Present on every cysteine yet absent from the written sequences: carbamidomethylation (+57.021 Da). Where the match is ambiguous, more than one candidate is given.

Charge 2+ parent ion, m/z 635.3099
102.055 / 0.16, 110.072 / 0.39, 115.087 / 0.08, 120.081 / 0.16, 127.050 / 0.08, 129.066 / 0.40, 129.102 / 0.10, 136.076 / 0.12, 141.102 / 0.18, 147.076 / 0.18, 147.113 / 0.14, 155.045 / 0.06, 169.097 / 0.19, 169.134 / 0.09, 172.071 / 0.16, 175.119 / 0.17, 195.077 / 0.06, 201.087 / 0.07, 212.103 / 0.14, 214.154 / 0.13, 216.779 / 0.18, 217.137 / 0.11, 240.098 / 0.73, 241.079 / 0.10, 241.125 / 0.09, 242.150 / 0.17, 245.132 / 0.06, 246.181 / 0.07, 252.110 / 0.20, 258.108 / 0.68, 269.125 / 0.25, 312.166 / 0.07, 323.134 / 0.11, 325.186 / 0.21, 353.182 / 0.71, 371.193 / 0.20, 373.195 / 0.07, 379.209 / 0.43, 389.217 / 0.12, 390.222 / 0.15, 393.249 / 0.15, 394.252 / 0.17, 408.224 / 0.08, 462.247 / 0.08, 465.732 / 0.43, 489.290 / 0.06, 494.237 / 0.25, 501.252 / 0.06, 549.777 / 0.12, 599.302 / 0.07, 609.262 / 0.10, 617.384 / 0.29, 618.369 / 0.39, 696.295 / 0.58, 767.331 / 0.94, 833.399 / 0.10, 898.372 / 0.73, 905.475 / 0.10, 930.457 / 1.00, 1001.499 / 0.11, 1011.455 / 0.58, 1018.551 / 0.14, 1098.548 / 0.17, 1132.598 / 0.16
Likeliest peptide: GNPAPSFHWTR (confidence 99%)
Modifications: none | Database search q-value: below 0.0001 | From protein: Neurofascin (NFASC, O94856) | Protein positions: 67-77 | Taxon: Homo sapiens | Measured neutral mass: 1268.605 Da
Marked peaks:
mz,ion
175.12,y1
462.25,y3
599.30,y4
833.40,y6
930.46,y7
465.73,y7^2
1001.50,y8
501.25,y8^2
1098.55,y9
549.78,y9^2
172.07,b2
269.13,b3
155.05,b2-17
323.13,b4-17
353.18,int PAPS
110.07,imm. H
120.08,imm. F
Likely co-fragmented peptide: HNIEIEYVPR, charge 2, m/z 635.33; its peaks: b2 252.11, b4 494.24, y7 905.48, y8 1018.55, y9 1132.60

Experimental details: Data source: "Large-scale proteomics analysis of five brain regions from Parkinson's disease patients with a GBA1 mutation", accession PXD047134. Sample: Homo sapiens. Digestion enzyme: trypsin. Tandem mass spectra were obtained on Q Exactive HF by means of HCD fragmentation.